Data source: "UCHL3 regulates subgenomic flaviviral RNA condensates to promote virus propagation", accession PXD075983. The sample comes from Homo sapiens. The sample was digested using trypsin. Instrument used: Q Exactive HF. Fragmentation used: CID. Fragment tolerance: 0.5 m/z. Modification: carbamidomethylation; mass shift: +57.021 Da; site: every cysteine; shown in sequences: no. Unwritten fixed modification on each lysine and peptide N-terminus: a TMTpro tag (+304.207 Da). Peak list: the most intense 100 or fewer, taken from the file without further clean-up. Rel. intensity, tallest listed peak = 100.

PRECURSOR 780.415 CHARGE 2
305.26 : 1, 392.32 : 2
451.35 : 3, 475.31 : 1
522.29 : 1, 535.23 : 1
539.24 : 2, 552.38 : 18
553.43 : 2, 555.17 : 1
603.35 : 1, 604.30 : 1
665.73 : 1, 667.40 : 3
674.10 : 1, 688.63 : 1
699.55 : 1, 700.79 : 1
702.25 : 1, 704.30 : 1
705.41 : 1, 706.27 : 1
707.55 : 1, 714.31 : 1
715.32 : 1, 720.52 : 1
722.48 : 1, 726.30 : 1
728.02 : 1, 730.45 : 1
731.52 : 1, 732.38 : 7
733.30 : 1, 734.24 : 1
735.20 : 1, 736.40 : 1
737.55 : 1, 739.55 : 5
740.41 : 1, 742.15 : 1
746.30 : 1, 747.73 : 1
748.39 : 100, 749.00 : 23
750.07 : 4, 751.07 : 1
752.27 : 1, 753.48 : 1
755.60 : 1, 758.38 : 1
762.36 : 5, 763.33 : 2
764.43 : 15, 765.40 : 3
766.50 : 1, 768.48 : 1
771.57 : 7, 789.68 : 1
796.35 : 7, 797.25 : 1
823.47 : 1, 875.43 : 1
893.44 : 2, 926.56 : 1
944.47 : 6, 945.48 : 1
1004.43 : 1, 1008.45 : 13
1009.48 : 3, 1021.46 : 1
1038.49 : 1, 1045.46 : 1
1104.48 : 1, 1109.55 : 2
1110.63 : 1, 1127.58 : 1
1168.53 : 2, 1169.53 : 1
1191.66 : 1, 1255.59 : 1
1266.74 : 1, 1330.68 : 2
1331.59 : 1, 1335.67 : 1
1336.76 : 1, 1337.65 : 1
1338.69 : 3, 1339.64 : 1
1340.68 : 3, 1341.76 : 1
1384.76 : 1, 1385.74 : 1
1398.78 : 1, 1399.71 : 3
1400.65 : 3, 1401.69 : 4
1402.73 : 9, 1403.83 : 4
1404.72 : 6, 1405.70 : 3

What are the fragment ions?
392.32 -> b1, 451.35 -> y1, 552.38 -> y2, 553.43 -> y2 iso1, 764.43 -> y4, 765.40 -> y4 iso1, 771.57 -> precursor-H2O++, 796.35 -> b4, 797.25 -> b4 iso1, 1008.45 -> b6, 1009.48 -> b6 iso1, 1109.55 -> b7, 1110.63 -> b7 iso1

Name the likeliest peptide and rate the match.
{"SM(ox)QEPDTK": "99%"}